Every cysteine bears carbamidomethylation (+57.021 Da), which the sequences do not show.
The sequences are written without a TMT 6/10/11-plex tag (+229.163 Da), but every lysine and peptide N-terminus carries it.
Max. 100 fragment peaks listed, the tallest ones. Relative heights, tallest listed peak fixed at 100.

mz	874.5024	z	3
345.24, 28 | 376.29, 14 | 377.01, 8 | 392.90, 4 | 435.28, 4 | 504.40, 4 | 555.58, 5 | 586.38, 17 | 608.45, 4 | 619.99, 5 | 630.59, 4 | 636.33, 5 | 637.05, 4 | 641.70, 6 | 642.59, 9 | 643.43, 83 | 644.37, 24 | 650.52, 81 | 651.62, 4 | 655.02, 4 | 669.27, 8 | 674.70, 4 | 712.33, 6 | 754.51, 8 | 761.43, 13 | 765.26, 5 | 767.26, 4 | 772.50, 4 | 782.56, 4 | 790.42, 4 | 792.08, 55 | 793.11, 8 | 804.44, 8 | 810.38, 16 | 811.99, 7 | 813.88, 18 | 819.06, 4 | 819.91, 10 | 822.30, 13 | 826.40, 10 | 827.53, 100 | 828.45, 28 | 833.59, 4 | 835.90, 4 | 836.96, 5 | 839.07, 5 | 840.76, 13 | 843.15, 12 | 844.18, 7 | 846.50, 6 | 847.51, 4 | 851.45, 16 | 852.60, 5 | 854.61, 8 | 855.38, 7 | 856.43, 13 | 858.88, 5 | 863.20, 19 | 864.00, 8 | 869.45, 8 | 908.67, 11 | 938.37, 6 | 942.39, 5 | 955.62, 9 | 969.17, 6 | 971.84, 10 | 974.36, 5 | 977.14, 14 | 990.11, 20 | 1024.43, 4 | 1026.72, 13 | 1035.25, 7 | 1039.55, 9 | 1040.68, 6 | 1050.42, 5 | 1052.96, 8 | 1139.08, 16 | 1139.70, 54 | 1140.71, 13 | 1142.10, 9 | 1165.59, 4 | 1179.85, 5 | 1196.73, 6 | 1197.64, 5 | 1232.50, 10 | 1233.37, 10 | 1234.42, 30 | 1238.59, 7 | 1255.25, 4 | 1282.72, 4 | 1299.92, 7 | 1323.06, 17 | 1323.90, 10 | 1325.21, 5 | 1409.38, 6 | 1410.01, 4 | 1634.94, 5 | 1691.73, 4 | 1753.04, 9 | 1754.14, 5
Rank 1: DPLNWSKPGEAVPEGPLK
Confidence: 99%
Elemental formula: C112[13C]12H196N25[15N]3O33
Backbone bonds with an ion: 11 of 17
Source protein: Elongator complex protein 5 (Elp5, Q99L85)
Protein positions: 72-89
Observed mass: 2620.485 Da
Stretches of unproven order: P2-N4, W5-S6, P8-E10, P16-L17
What each peak is:
b11(2+) 827.53
y4 643.43
b7(2+) 650.52
b10(2+) 792.08
b1 345.24
y4 13C 644.37
b14(2+) 990.11
y3 586.38
y6-18 851.45
y17(2+) 1139.08
y14(2+) 977.14
y1 376.29
y12(2+) 840.76
y8 1039.55
b12 1753.04
y6 869.45
b4 669.27
y5-18 754.51
y8 13C 1040.68
b12 13C 1754.14
b6 942.39
y5 772.50
y6(2+) 435.28
b7-17 1282.72

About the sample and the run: The study's record names Homo sapiens and Mus musculus. Sample conditions: material: sorted blood reticulocytes; method: TMT multiplexed, SPS-MS3 with FAIMS; fraction: BPRP fraction 10. Peptides were generated by digestion with trypsin. MS2 fragmentation method: CID. Fragments were measured at unit resolution, so match them within 0.5 m/z.